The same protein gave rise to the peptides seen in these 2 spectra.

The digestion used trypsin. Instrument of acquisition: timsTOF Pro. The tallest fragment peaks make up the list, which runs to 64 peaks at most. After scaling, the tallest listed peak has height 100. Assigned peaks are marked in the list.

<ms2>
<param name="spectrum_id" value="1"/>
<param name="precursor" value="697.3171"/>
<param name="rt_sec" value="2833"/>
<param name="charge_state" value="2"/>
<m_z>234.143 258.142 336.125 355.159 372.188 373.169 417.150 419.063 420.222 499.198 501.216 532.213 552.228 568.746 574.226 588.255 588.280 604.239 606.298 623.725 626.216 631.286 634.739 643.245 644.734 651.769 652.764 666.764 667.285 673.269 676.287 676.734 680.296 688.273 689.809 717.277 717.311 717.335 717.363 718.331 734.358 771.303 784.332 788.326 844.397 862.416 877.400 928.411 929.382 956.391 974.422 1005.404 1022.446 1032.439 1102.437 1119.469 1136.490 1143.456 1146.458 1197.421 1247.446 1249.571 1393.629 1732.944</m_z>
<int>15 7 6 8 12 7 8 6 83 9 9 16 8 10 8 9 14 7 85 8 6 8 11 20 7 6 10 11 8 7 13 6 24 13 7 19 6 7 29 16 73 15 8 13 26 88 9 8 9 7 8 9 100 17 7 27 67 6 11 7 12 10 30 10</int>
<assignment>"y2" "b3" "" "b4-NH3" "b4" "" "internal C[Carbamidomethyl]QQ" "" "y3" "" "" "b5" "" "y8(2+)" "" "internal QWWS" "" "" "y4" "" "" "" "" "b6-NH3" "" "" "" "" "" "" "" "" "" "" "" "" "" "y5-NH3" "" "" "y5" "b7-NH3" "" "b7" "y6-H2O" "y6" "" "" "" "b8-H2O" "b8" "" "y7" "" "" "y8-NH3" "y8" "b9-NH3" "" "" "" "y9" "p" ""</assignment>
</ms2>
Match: SGLNC[Carbamidomethyl]QQWWSK
Confidence: 99%

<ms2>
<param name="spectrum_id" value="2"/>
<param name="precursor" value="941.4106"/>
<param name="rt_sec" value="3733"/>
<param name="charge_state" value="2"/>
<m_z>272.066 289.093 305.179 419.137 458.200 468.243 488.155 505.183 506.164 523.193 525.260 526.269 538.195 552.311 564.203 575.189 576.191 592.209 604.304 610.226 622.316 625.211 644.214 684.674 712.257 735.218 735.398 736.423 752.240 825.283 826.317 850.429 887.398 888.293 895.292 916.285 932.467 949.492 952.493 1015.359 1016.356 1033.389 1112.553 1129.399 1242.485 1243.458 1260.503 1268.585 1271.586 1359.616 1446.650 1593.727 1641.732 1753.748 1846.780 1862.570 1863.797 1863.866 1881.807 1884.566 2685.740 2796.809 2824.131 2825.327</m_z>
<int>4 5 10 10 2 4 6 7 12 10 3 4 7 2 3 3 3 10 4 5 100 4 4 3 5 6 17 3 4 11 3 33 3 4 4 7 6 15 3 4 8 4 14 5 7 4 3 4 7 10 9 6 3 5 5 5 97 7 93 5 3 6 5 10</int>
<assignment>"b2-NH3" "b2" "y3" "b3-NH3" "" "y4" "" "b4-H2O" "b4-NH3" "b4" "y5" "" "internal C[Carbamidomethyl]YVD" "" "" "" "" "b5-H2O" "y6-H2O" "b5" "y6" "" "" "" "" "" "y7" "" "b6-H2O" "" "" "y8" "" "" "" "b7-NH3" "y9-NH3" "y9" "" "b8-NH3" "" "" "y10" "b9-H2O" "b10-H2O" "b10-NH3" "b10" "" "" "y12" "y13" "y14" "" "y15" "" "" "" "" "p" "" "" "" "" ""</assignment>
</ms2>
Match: QC[Carbamidomethyl]FSSC[Carbamidomethyl]YVDLPGYSAK
Confidence: 99%

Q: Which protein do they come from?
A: Macrophage stimulating 1 (mst1, A0A8D0A2A7, Sander lucioperca).

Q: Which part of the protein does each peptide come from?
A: SGLNCQQWWSK (183-193), QCFSSCYVDLPGYSAK (578-593).

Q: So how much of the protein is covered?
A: Sequence coverage: 27/767 residues, 4%.